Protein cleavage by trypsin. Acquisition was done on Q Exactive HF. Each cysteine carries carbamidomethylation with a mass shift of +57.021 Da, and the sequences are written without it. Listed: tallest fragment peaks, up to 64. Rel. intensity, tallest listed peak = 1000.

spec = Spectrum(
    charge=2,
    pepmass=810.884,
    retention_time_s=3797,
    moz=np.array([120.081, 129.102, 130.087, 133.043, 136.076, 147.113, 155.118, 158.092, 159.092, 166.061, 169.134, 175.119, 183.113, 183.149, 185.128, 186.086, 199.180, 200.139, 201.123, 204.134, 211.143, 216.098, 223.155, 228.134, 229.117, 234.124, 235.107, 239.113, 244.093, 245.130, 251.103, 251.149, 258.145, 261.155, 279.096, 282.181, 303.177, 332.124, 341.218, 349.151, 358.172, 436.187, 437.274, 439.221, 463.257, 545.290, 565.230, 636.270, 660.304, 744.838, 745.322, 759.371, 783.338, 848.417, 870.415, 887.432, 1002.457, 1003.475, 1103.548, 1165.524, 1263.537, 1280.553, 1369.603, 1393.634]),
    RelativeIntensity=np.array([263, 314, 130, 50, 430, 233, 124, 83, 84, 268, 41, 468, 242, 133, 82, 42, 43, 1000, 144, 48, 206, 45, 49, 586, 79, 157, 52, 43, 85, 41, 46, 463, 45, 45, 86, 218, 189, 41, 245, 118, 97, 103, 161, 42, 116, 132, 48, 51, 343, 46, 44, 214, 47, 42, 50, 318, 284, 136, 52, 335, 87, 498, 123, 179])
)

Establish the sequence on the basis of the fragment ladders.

With a charge of 2+, the precursor at m/z 810.884 amounts to 1619.753 Da as a neutral molecule.

y-ion series, C-terminus onward, starting at 19.018 (water plus a proton):
y1 175.119: +156.101 = R
y2 303.177: +128.058 = Q
y ion 660.304: +357.127 = a gap, not read here
y ion 759.371: +99.067 = V
y ion 887.432: +128.061 = Q
y ion 1002.457: +115.025 = D
y ion 1165.524: +163.067 = Y
y ion 1280.553: +115.029 = D
y ion 1393.634: +113.081 = L/I
End of the y ladder to MH+: 227.13 = a gap that could be A + R, or L/I + N, or Q + V

With a proton (1.007) as the starting point, the b ladder from the N-terminus reads:
b2 228.134: +227.127 = a gap that could be A + R, or L/I + N, or Q + V
b3 341.218: +113.084 = L/I

So far the sequence reads [227.127 Da]LDYDQV[357.127 Da]QR, with masses in place of the unread parts. L stands for leucine or isoleucine, which have the same mass.

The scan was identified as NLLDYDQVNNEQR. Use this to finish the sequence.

- NL: calculated 227.127, observed 227.127
- NNE: calculated 357.128, observed 357.127
The whole peptide comes to 1619.754 Da, against 1619.753 measured.

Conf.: 99%
Assigned peaks: y1 = 175.119; y2 = 303.177; y5 = 660.304; y6 = 759.371; y7 = 887.432; y8 = 1002.457; y9 = 1165.524; y10 = 1280.553; y11 = 1393.634; b2 = 228.134; b3 = 341.218; y1-NH3 = 158.092; b4-NH3 = 439.221; a2 = 200.139; internal LD-CO = 201.123; internal DQ-CO = 216.098; internal LD = 229.117; internal DQ = 244.093; internal DY-CO = 251.103; internal DY = 279.096; Imm-Y = 136.076